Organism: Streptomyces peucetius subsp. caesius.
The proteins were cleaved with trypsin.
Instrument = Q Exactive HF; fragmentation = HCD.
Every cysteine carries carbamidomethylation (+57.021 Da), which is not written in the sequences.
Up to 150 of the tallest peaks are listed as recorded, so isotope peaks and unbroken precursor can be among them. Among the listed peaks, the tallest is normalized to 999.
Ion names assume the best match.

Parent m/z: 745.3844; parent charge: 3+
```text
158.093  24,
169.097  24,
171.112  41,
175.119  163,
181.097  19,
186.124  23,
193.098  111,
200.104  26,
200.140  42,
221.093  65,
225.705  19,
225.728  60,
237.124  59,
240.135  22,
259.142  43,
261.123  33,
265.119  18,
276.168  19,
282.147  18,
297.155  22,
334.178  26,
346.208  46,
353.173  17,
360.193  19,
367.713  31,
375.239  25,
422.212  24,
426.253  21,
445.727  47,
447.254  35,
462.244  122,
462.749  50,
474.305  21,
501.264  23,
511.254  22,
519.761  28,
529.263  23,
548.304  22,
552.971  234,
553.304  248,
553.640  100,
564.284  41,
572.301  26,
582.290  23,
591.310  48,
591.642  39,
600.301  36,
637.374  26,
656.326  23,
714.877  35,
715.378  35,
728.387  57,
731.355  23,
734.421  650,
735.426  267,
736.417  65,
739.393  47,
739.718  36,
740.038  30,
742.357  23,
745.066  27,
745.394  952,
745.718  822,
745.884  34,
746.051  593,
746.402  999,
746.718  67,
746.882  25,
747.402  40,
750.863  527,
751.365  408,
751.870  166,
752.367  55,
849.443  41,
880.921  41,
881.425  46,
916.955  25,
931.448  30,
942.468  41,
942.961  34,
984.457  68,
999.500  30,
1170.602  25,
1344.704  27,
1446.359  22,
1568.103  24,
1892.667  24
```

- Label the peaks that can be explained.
  175.119 -> y1, 276.168 -> y2, 375.239 -> y3, 474.305 -> y4, 637.374 -> y5, 734.421 -> y6, 367.713 -> y6 2+, 849.443 -> y7, 1344.704 -> y12, 221.093 -> b2, 334.178 -> b3, 445.727 -> b7 2+, 750.863 -> b13 2+, 880.921 -> b15 2+, 158.093 -> y1-NH3, 259.142 -> y2-NH3, 942.468 -> y16-NH3 2+, 742.357 -> b13-NH3 2+, 193.098 -> a2, 739.718 -> p-NH3 3+, 261.123 -> int PY, 360.193 -> int PYV, 735.426 -> y6 iso1, 751.365 -> b13 2+ iso1, 751.870 -> b13 2+ iso2, 752.367 -> b13 2+ iso3, 881.425 -> b15 2+ iso1, 942.961 -> y16-NH3 2+ iso1

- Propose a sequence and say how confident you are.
  GYIEDRRPNANVDPYVVTR (99%)

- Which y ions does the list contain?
  y1, y2, y3, y4, y5, y6, y7 and y12.

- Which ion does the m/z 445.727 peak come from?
  The m/z 445.727 peak is b7 2+, meaning the first 7 residues (GYIEDRR), charge 2+.

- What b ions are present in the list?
  b2, b3, b7, b13 and b15.

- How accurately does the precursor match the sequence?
  Calculation gives m/z 745.3819, hence an error of +3.3 ppm.